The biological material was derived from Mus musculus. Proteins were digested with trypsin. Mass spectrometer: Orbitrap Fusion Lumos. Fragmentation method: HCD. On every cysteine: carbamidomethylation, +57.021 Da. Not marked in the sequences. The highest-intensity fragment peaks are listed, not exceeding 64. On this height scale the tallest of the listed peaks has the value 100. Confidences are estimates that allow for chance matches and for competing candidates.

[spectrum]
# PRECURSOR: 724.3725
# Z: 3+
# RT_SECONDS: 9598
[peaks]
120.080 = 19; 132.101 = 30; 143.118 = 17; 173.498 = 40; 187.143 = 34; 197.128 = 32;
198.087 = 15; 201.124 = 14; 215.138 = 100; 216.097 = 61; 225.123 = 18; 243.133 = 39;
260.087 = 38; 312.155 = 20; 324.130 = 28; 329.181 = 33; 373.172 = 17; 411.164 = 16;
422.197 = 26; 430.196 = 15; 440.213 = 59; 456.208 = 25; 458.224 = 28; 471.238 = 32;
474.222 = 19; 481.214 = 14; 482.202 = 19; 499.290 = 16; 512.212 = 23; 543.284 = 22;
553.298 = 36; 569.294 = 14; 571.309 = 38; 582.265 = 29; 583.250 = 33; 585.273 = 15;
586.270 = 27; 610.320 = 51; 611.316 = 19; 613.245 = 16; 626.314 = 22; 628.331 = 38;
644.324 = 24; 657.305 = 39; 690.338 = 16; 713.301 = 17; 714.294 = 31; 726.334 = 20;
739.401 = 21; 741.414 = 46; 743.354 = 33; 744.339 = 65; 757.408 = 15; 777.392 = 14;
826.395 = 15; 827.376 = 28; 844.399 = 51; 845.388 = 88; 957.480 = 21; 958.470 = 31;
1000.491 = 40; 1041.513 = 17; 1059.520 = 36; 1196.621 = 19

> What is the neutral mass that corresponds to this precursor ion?
Take the m/z, subtract 1.00728, multiply what remains by 3, and you get 2170.096 Da.

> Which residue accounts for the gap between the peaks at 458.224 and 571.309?
Subtraction gives 113.085, which matches the residue mass of leucine or isoleucine (L/I) (113.084).

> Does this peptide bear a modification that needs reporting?
None.

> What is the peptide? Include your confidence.
- EISQLGISGDITLTSANHAMI (0.99)

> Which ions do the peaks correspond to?
132.101: y(1); 198.087: int. SQ-H2O; 201.124: int. IS; 215.138: a(2); 216.097: int. SQ; 225.123: b(2)-H2O; 243.133: b(2); 260.087: int. SGD; 312.155: b(3)-H2O; 329.181: int. ISQ; 373.172: int. ISGD; 440.213: b(4)-H2O; 458.224: b(4); 471.238: y(4); 553.298: b(5)-H2O; 571.309: b(5); 610.320: b(6)-H2O; 628.331: b(6); 741.414: b(7); 743.354: y(7); 826.395: y(8)-H2O; 827.376: y(8)-NH3; 844.399: y(8); 957.480: y(9); 1000.491: b(10); 1041.513: y(10)-NH3; 1196.621: b(12)-H2O

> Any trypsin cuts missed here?
No missed cleavages.

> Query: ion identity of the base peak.
m/z 215.138 = a(2); the first 2 residues (EI), charge 1+, minus CO.

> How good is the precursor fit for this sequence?
The theoretical m/z is 724.3719, which gives an error of +0.8 ppm.